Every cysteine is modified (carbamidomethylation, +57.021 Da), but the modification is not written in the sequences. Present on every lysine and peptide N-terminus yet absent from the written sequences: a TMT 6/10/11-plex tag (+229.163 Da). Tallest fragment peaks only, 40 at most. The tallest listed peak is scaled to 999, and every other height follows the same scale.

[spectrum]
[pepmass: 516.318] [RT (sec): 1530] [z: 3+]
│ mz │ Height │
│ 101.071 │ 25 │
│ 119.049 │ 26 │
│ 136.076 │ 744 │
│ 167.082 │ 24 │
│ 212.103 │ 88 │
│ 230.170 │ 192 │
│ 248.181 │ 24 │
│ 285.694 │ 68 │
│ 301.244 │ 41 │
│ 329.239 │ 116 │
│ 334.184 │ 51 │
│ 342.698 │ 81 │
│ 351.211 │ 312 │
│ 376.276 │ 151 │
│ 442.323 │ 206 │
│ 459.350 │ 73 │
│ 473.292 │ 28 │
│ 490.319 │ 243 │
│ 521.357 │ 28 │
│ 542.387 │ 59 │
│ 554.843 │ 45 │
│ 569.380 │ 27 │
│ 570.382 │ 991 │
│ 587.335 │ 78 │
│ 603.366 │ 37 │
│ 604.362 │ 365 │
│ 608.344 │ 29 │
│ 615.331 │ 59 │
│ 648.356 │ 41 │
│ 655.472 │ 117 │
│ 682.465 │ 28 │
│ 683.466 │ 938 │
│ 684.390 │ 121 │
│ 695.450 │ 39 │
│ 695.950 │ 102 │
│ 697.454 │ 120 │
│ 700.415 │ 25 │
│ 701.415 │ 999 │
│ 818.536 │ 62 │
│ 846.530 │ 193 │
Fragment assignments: {"y1 +K": 376.276, "y2 +N": 490.319, "y3 +N": 604.362, "y4 +P": 701.415, "y4^2": 351.211, "b1 +V": 329.239, "b2 +L": 442.323, "b3 +Q": 570.382, "b4 +L": 683.466, "b5 +Y": 846.530, "y2-NH3": 473.292, "y3-NH3": 587.335, "y4-NH3": 684.390, "y4-NH3^2": 342.698, "a1": 301.244, "a3": 542.387, "a4": 655.472, "a5": 818.536, "PN internal": 212.103, "imm(Q)": 101.071, "imm(Y)": 136.076, "intact tag": 230.170}
Likeliest peptide: VLQLYPNNK
Match confidence: 99%
Other candidates: nothing close
Modifications: only the fixed ones
Formula: C66[13C]8H121N15[15N]2O18
Calculated monoisotopic mass: 1545.9285 Da
Intensity explained: 88%
Cleavages seen: 8 of 8
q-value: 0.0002
Protein's organism: Homo sapiens
Observed mass: 1545.932 Da

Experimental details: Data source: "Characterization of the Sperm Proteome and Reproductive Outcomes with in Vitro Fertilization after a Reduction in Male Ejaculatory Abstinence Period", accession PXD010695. Sample species: Homo sapiens. Experimental condition: material: sperm from semen; clinical group: normal. Digestion enzyme: trypsin. Instrument: Orbitrap Fusion; fragmentation: HCD.